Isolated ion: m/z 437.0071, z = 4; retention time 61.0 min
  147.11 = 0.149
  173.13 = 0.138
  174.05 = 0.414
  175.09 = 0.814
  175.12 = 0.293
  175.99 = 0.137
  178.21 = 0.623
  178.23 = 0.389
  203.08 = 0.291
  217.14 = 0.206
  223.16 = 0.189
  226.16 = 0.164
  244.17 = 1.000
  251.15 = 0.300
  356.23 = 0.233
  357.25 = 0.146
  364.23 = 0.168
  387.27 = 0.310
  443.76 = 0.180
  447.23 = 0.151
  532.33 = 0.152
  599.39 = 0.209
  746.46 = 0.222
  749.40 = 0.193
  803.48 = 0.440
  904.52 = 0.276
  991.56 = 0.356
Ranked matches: {"IHLPAK[GG]EENVILVR": "strong, 90%"}
Molecular formula: C78H133N23O22
Calculated mass: 1743.9996 Da
Explained intensity: 15%
Backbone bonds with an ion: 4 of 13
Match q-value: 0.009
Source protein: Helicase ARIP4 (RAD54L2, Q9Y4B4)
Residues the ladder does not order: I1-H2, P4-I11, L12-V13
Identified fragments: 175.12 (y1); 223.16 (a2); 251.15 (b2); 364.23 (b3); 387.27 (y3)

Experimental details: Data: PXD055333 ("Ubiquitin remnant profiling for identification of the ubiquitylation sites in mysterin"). Sample from Homo sapiens. The study maps ubiquitylation sites in the ubiquitin ligase mysterin by ubiquitin remnant (K-ε-GG) profiling. HEK293T cells transiently expressed FLAG-tagged wild-type mysterin or its RING finger, RZ finger, ATPase, or combined mutants, or an empty mock control, each in duplicate. Experimental condition: strain: HEK293T; material: cells; genotype: mysterin RING finger and ATPase mutant (H4014N/K2426A/K2775A) overexpression; extract: K-ε-GG ubiquitin remnant peptide enrichment. The protease here was trypsin. Spectra were acquired by HCD fragmentation; the instrument was Orbitrap Fusion Lumos.